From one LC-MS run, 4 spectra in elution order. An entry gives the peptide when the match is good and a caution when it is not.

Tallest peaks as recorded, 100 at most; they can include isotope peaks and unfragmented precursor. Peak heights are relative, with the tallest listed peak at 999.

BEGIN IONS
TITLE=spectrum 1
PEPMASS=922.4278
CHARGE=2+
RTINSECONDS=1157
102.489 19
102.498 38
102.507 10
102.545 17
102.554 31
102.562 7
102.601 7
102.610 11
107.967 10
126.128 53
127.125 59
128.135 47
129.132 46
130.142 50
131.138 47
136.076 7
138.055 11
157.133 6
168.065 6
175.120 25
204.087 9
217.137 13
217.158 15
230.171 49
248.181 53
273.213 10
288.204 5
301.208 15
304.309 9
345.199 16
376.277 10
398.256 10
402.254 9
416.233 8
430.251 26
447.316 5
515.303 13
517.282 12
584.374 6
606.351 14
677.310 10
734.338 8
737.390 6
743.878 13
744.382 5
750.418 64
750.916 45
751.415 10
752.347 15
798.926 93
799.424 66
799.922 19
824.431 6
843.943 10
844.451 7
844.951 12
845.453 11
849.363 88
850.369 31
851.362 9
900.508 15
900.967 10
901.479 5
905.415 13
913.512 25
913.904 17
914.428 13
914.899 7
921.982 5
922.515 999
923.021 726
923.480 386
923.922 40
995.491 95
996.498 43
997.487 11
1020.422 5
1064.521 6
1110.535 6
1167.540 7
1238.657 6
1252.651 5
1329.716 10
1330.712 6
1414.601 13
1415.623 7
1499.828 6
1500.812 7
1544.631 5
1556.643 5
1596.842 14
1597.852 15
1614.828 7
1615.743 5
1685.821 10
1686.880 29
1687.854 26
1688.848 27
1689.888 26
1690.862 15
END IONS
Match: (tmt)-AESC(cam)GN(deam)GNSTGYQIR
Estimated confidence: confident, 99%
Peak annotations: 175.120 -> y1; 288.204 -> y2; 737.390 -> y6; 824.431 -> y7; 995.491 -> y9; 1110.535 -> y10; 1167.540 -> y11; 1414.601 -> y13; 301.208 -> b1; 430.251 -> b2; 517.282 -> b3; 677.310 -> b4; 734.338 -> b5; 849.363 -> b6; 1020.422 -> b8; 1556.643 -> b13; 273.213 -> a1; 402.254 -> a2; 913.904 -> parent-NH3 2+; 136.076 -> imm(Y); 230.171 -> cleaved tag; 126.128 -> tag reporter; 127.125 -> tag reporter; 128.135 -> tag reporter; 129.132 -> tag reporter; 130.142 -> tag reporter; 131.138 -> tag reporter; 850.369 -> b6 13C; 996.498 -> y9 13C

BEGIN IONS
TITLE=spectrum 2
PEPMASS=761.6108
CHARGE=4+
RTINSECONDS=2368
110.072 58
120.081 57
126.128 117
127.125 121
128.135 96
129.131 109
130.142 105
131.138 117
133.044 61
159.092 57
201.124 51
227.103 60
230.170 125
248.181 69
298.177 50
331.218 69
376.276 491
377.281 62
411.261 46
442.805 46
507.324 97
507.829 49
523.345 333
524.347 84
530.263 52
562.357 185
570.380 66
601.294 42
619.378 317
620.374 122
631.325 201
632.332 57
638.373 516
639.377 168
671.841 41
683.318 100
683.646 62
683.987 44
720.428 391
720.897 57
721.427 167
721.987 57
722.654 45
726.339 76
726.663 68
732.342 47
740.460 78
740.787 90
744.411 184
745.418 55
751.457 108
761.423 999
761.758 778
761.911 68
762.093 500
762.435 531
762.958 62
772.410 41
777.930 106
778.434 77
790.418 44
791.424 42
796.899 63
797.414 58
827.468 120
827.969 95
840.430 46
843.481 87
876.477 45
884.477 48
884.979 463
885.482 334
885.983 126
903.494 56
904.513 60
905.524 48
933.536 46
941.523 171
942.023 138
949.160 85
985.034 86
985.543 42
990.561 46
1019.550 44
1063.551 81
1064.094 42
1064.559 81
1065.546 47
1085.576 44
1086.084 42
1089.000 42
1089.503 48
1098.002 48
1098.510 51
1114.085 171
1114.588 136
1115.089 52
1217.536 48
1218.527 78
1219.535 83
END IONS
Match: (tmt)-NTADLVTTC(cam)HIHSSS(ph)DDEIDFK(tmt)
Estimated confidence: possible, 45%
Competing matches: (tmt)-NTADLVTTC(cam)HIHSS(ph)SDDEIDFK(tmt) (possible, 40%); (tmt)-NTADLVTTC(cam)HIHS(ph)SSDDEIDFK(tmt) (unlikely, 10%)
The peaks do not settle the modification site.
Peak annotations, taking the likeliest candidate: 376.276 -> y1; 523.345 -> y2; 638.373 -> y3; 751.457 -> y4; 631.325 -> b4; 744.411 -> b5; 843.481 -> b6; 671.841 -> b10 2+; 796.899 -> b12 2+; 840.430 -> b13 2+; 721.987 -> b17 3+; 1098.002 -> b18-H3PO4 2+; 110.072 -> imm(H); 120.081 -> imm(F); 133.044 -> imm(C(cam)); 230.170 -> cleaved tag; 126.128 -> tag reporter; 127.125 -> tag reporter; 128.135 -> tag reporter; 129.131 -> tag reporter; 130.142 -> tag reporter; 131.138 -> tag reporter; 377.281 -> y1 13C; 524.347 -> y2 13C; 632.332 -> b4 13C; 639.377 -> y3 13C; 745.418 -> b5 13C; 1098.510 -> b18-H3PO4 2+ 13C

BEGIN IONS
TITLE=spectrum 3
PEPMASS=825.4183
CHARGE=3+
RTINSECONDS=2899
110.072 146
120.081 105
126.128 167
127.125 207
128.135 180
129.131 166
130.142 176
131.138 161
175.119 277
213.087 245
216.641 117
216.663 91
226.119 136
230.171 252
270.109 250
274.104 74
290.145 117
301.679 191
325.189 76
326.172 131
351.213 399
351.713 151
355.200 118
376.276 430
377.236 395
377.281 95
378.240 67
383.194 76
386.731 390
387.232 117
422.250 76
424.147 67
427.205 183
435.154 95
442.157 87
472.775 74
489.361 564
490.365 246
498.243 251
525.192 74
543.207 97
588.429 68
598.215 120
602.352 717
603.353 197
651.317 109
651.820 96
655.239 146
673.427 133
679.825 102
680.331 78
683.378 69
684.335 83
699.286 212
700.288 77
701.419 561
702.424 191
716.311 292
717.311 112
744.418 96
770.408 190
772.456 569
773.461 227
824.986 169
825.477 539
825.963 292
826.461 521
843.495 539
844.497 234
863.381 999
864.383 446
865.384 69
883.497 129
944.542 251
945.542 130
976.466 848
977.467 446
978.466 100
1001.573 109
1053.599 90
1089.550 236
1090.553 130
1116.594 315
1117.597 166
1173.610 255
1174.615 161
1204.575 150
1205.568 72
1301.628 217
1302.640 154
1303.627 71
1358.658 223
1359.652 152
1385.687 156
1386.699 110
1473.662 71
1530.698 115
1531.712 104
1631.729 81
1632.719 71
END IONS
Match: (tmt)-FPQVAATGDGPDIIFW(diox)AHDR
Estimated confidence: probable, 90%
Peak annotations: 175.119 -> y1; 290.145 -> y2; 427.205 -> y3; 498.243 -> y4; 716.311 -> y5; 863.381 -> y6; 976.466 -> y7; 1089.550 -> y8; 1204.575 -> y9; 1301.628 -> y10; 651.317 -> y10 2+; 1358.658 -> y11; 679.825 -> y11 2+; 1530.698 -> y13; 377.236 -> b1; 602.352 -> b3; 701.419 -> b4; 772.456 -> b5; 843.495 -> b6; 944.542 -> b7; 1116.594 -> b9; 1173.610 -> b10; 1385.687 -> b12; 699.286 -> y5-NH3; 673.427 -> a4; 213.087 -> internal PD; 226.119 -> internal PQ; 270.109 -> internal DGP; 274.104 -> internal TGD; 325.189 -> internal PQV; 326.172 -> internal PDI; 383.194 -> internal GPDI; 110.072 -> imm(H); 120.081 -> imm(F); 230.171 -> cleaved tag; 126.128 -> tag reporter; 127.125 -> tag reporter; 128.135 -> tag reporter; 129.131 -> tag reporter; 130.142 -> tag reporter; 131.138 -> tag reporter; 378.240 -> b1 13C; 603.353 -> b3 13C; 651.820 -> y10 2+ 13C; 680.331 -> y11 2+ 13C; 700.288 -> y5-NH3 13C; 702.424 -> b4 13C; 717.311 -> y5 13C; 773.461 -> b5 13C; 844.497 -> b6 13C; 864.383 -> y6 13C; 865.384 -> y6 13C2; 945.542 -> b7 13C; 977.467 -> y7 13C; 978.466 -> y7 13C2; 1090.553 -> y8 13C; 1117.597 -> b9 13C; 1174.615 -> b10 13C; 1302.640 -> y10 13C; 1359.652 -> y11 13C; 1386.699 -> b12 13C; 1531.712 -> y13 13C

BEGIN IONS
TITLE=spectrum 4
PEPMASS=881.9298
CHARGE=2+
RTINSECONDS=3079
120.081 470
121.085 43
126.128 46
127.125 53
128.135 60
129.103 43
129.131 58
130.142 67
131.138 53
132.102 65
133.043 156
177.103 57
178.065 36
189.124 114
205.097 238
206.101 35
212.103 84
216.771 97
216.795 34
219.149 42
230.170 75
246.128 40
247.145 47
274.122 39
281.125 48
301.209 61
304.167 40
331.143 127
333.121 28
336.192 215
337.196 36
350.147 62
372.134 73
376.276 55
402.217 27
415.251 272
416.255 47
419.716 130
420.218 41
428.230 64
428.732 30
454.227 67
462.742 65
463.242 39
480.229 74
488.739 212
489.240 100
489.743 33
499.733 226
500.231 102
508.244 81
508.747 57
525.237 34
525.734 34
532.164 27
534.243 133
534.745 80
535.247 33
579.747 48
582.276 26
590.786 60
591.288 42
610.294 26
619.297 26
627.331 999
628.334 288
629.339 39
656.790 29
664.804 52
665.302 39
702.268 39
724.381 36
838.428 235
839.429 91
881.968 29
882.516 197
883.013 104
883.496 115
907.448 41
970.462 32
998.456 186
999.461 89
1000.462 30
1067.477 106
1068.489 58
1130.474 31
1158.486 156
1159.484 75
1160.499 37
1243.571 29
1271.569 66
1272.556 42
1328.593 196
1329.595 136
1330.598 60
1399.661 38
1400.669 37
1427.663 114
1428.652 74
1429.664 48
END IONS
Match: (tmt)-ANPDPNC(cam)C(cam)LGVFGL
Estimated confidence: confident, 99%
Peak annotations: 132.102 -> y1; 189.124 -> y2; 336.192 -> y3; 301.209 -> b1; 415.251 -> b2; 627.331 -> b4; 724.381 -> b5; 838.428 -> b6; 998.456 -> b7; 1158.486 -> b8; 1271.569 -> b9; 1328.593 -> b10; 1427.663 -> b11; 970.462 -> a7; 1243.571 -> a9; 1399.661 -> a11; 177.103 -> internal FG-CO; 205.097 -> internal FG; 212.103 -> internal NP; 219.149 -> internal VF-CO; 246.128 -> internal C(cam)L-CO; 247.145 -> internal VF; 274.122 -> internal C(cam)L; 304.167 -> internal GVF; 331.143 -> internal C(cam)LG; 372.134 -> internal PNC(cam); 532.164 -> internal PNC(cam)C(cam); 702.268 -> internal PNC(cam)C(cam)LG; 120.081 -> imm(F); 133.043 -> imm(C(cam)); 230.170 -> cleaved tag; 126.128 -> tag reporter; 127.125 -> tag reporter; 128.135 -> tag reporter; 129.131 -> tag reporter; 130.142 -> tag reporter; 131.138 -> tag reporter; 121.085 -> imm(F) 13C; 206.101 -> internal FG 13C; 337.196 -> y3 13C; 416.255 -> b2 13C; 628.334 -> b4 13C; 629.339 -> b4 13C2; 839.429 -> b6 13C; 999.461 -> b7 13C; 1000.462 -> b7 13C2; 1159.484 -> b8 13C; 1329.595 -> b10 13C; 1330.598 -> b10 13C2; 1400.669 -> a11 13C

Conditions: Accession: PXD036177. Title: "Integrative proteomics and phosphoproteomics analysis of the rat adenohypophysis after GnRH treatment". Source organism: Rattus norvegicus. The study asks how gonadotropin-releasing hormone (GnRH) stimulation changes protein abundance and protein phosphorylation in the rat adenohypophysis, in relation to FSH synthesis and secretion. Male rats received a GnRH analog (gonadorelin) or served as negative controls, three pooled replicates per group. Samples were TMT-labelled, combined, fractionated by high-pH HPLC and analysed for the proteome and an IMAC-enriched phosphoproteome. Conditions of this sample: material: adenohypophysis; multiplexed conditions: negative control and GnRH (gonadorelin) treated. The digestion used trypsin. Fragment spectra were generated by HCD and measured on Q Exactive HF.